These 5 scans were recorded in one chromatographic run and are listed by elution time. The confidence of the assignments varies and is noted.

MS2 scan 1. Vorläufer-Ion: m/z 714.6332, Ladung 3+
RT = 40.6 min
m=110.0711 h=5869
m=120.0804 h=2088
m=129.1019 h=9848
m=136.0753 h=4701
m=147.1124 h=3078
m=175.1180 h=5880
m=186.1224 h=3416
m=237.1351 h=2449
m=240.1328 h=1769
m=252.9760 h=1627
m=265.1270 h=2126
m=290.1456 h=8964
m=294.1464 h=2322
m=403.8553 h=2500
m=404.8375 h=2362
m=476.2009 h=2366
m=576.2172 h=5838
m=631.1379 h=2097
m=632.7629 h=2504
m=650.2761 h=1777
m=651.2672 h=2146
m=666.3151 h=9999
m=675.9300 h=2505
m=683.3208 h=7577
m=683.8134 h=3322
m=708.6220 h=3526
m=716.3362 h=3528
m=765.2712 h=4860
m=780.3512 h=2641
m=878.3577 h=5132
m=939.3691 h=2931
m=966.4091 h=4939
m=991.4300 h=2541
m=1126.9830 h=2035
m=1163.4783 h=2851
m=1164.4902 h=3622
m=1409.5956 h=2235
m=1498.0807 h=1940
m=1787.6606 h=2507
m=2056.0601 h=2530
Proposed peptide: [+27.9949]-VHKEC[+57.0215]C[+57.0215]HGDLLEC[+57.0215]ADDR
Match probability: 85%
Close rivals: nothing close
Explained peaks: 290.1456 y2; 175.1180 y1; 110.0711 imm H; 576.2172 b9++; 878.3577 y7; 765.2712 y6; 1164.4902 y10 isotope; 708.6220 precursor-H2O+++; 939.3691 y15++; 1163.4783 y10; 991.4300 y8; 632.7629 b10++; 237.1351 a2; 476.2009 y4; 265.1270 b2

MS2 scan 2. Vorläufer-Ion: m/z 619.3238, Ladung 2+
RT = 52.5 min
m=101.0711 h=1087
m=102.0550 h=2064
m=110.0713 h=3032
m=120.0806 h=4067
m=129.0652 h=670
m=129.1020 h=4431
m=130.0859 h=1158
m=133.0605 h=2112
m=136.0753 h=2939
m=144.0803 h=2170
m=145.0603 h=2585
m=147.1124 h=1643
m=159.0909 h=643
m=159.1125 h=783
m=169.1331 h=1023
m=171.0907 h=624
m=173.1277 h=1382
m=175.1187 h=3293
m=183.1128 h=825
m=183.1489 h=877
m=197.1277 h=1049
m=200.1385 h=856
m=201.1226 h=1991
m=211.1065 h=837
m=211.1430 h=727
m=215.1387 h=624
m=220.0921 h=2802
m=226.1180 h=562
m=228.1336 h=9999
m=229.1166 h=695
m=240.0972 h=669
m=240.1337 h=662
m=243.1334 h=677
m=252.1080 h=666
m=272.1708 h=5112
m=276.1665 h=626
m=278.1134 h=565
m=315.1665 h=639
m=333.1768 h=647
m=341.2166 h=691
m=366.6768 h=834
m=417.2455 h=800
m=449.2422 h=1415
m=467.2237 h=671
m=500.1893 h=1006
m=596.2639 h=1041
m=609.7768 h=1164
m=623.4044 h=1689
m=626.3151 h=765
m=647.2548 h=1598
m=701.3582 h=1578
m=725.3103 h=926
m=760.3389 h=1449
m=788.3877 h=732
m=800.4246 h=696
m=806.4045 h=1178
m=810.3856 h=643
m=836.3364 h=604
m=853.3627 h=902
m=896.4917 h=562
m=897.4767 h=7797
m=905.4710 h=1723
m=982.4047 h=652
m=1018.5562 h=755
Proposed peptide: KDLYANTVLSGG
Match probability: 80%
Close rivals: nothing close
Explained peaks: 136.0753 imm Y; 220.0921 y3; 133.0605 y2; 905.4710 b8; 806.4045 b7; 1018.5562 b9; 788.3877 b7-H2O; 333.1768 y4; 315.1665 y4-H2O; 226.1180 b2-H2O

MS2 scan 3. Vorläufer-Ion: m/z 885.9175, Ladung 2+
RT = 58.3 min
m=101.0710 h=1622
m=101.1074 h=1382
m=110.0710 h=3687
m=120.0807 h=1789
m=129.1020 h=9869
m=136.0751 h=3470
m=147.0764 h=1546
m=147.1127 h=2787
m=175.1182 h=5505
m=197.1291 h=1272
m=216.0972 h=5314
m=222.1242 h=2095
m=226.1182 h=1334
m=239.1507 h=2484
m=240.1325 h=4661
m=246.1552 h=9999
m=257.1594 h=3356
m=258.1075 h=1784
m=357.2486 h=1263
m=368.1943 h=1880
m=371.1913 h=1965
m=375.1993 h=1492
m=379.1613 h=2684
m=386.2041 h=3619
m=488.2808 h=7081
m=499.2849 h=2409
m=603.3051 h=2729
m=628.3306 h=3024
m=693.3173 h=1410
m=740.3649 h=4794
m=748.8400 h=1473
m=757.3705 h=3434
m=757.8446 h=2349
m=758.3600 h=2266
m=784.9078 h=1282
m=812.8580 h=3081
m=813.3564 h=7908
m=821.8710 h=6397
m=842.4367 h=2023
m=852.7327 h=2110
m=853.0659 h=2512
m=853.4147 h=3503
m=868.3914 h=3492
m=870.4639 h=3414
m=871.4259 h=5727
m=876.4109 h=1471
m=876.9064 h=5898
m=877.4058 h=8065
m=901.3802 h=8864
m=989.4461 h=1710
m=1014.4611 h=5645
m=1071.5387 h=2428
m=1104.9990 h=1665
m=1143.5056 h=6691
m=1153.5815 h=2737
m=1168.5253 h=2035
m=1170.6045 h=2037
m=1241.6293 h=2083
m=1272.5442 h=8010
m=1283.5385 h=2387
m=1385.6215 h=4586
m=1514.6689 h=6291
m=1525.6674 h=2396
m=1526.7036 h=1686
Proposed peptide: unidentified

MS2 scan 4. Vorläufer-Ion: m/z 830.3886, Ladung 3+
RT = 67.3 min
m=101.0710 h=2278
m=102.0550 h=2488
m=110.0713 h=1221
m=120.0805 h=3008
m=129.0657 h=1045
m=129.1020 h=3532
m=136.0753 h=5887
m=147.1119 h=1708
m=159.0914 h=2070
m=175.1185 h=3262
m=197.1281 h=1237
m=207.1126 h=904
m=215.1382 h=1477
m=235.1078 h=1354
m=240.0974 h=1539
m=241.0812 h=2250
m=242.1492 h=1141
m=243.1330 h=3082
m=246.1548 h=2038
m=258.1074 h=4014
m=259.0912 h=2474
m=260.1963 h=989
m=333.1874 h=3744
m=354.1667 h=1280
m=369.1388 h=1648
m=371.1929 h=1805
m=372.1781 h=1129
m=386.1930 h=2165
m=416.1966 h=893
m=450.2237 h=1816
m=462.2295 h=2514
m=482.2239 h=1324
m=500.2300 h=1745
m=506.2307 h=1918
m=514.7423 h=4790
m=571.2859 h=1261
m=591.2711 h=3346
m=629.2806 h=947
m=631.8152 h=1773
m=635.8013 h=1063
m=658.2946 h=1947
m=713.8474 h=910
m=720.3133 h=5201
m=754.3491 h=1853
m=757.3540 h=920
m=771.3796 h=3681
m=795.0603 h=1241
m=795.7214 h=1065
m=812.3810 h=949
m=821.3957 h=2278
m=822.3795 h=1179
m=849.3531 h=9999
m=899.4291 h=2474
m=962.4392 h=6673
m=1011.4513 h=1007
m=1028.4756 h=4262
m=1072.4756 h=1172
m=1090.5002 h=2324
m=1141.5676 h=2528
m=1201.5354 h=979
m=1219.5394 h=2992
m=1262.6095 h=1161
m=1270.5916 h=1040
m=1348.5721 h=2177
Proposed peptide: [+27.9949]-KMQQNIQELEEQLEEEESAR
Match probability: 30%
Close rivals: nothing close
Explained peaks: 849.3531 y7; 962.4392 y8; 720.3133 y6; 514.7423 b8++; 1028.4756 b8; 258.1074 int. QE; 333.1874 y3; 771.3796 b6; 129.1020 a1; 591.2711 y5; 175.1185 y1; 243.1330 int. EL; 1219.5394 y10; 1141.5676 b9; 462.2295 y4; 102.0550 imm E; 259.0912 int. EE; 899.4291 b7; 1090.5002 y9; 101.0710 imm Q; 241.0812 int. EE-H2O; 1348.5721 y11; 386.1930 b6++; 246.1548 y2; 658.2946 b5; 506.2307 b8-NH3++; 754.3491 b6-NH3; 450.2237 b7++; 371.1929 int. IQE; 500.2300 int. QELE; 240.0974 int. QE-H2O; 215.1382 int. EL-CO; 354.1667 int. ELE-H2O; 571.2859 b9++; 1072.4756 y9-H2O; 242.1492 int. IQ; 372.1781 int. ELE; 635.8013 b10++; 1270.5916 b10; 1011.4513 b8-NH3; 1201.5354 y10-H2O; 812.3810 b13-NH3++; 416.1966 b3

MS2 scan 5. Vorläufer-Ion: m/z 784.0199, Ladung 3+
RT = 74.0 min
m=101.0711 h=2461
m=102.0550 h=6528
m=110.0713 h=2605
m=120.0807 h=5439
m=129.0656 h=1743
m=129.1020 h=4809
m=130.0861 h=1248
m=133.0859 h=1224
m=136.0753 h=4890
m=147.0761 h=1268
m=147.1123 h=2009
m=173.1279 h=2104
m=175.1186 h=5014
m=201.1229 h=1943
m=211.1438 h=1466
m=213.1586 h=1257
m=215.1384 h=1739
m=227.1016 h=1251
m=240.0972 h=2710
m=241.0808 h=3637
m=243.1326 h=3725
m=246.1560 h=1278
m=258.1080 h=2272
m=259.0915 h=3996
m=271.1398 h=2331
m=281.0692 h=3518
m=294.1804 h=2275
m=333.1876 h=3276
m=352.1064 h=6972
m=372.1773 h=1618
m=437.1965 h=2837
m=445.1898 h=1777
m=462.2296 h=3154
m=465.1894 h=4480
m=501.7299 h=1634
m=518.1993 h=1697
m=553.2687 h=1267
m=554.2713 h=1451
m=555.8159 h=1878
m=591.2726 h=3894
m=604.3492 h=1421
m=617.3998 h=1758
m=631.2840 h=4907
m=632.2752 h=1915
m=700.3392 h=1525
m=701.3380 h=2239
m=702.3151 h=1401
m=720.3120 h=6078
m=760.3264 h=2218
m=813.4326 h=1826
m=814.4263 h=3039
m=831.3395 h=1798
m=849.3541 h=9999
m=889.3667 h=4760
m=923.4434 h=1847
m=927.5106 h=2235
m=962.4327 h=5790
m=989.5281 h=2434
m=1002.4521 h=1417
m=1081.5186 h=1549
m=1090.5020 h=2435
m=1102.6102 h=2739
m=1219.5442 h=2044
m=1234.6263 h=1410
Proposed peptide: M[+15.9949]QQNIQ[+0.9840]ELEEQLEEEESAR
Match probability: 95%
Close rivals: nothing close
Explained peaks: 849.3541 y7; 102.0550 imm E; 720.3120 y6; 962.4327 y8; 175.1186 y1; 631.2840 b5; 889.3667 b7; 591.2726 y5; 333.1876 y3; 462.2296 y4; 101.0711 imm Q; 1090.5020 y9; 760.3264 b6; 1219.5442 y10; 831.3395 y7-H2O; 518.1993 b4; 372.1773 int. IQ[+0.9840]E; 1002.4521 b8; 246.1560 y2

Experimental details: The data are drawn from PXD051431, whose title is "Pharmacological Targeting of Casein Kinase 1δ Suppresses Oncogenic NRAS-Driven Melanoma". Taxonomy: Homo sapiens. The study asks how oncogenic NRAS Q61 mutants are stabilised in melanoma and identifies CK1δ and the deubiquitinase USP46 as regulators. Tandem affinity purification coupled to mass spectrometry was used to find interactors of FLAG-S-tagged NRAS Q61R and USP46, compared with an empty vector control, in melanoma cells. Sample conditions: material: cells; treatment: bait: FLAG-S-USP46; extract: tandem affinity purification (anti-FLAG then S-protein). Digestion was done with trypsin. Measured on Q Exactive (HCD).